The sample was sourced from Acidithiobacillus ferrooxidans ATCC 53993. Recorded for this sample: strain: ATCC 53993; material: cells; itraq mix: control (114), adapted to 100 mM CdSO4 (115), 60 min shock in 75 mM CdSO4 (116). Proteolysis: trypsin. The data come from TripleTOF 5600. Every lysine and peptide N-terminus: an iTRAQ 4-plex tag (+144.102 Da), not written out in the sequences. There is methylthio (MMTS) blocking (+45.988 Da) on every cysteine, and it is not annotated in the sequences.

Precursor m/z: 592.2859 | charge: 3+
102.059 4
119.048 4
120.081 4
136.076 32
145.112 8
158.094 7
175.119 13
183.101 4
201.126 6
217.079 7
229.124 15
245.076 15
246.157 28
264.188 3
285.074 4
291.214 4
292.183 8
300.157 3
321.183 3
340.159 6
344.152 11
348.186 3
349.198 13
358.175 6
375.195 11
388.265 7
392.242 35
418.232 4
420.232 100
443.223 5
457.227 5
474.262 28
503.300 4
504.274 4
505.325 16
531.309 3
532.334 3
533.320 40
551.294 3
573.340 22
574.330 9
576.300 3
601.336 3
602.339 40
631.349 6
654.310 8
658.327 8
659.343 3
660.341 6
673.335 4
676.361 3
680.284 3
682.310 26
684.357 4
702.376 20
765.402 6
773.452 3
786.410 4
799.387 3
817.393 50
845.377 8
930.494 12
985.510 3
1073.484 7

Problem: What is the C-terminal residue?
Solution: Residue: arginine (R).

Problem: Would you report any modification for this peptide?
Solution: No, none.

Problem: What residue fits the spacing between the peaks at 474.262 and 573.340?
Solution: The match is valine (V): gap 99.078, residue mass 99.068.

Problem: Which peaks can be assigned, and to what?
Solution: y(1) (175.119); y(2) (246.157); y(3) (375.195); y(4) (474.262); y(5) (573.340); y(6) (702.376); y(7) (817.393); y(8) (930.494); b(1) (292.183); b(2) (349.198); b(3) (420.232); b(4) (533.320); b(5) (682.310); b(6) (845.377); b(8) (1073.484); y(1)-17 (158.094); y(3)-17 (358.175); y(4)-17(2+) (229.124); y(6)-18 (684.357); y(7)-18 (799.387); y(8)-17(2+) (457.227); a(1) (264.188); a(3) (392.242); a(4) (505.325); int. DE-28 (217.079); int. DE (245.076); int. VEA (300.157); Imm-F (120.081); Imm-Y (136.076)

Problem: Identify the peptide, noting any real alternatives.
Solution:
1. FGAICYLDEVVEAR | high, 99%

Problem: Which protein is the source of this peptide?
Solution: AAA family ATPase (A4H96_00030, A0A179BQG9), residues 99 to 112; it is shared, with other genes numbering 1.

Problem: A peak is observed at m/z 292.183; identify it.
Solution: Peak at m/z 292.183, assigned b(1): the first residue (F), charge 1+.

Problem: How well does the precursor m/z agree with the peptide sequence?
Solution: Referenced to the computed m/z of 592.2923, the error is -10.9 ppm.